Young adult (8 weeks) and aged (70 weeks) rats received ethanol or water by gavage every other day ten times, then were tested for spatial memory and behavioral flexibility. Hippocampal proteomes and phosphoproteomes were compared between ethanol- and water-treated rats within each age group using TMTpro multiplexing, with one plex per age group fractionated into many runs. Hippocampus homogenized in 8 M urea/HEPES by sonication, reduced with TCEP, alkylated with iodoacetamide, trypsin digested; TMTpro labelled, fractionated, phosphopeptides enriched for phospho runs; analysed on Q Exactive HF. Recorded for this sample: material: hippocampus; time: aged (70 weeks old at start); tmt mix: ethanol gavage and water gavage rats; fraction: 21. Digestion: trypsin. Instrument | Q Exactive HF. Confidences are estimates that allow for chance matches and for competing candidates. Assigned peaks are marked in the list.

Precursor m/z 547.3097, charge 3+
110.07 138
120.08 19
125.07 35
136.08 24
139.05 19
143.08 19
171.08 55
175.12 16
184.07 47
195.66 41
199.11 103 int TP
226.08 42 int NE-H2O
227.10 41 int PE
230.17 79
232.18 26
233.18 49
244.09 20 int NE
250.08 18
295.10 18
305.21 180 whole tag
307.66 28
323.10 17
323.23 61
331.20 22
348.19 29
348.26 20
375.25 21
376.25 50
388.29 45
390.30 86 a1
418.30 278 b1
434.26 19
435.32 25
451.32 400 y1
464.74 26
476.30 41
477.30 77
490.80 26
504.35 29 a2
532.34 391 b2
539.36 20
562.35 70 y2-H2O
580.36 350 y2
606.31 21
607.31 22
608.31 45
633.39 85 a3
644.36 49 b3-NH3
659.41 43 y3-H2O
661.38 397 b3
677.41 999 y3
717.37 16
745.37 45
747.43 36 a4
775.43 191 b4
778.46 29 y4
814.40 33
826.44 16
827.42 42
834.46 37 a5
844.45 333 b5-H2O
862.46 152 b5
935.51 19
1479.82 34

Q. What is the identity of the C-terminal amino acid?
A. K, lysine.

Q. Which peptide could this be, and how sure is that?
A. {"(+304.21)-LNENSTPEK(+304.21)": 0.99}

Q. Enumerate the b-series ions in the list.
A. b1, b2, b3, b4 and b5.

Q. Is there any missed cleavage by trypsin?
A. It has none.

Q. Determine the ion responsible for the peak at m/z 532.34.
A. Peak m/z 532.34 -> b2: the first 2 residues (LN), charge 1+.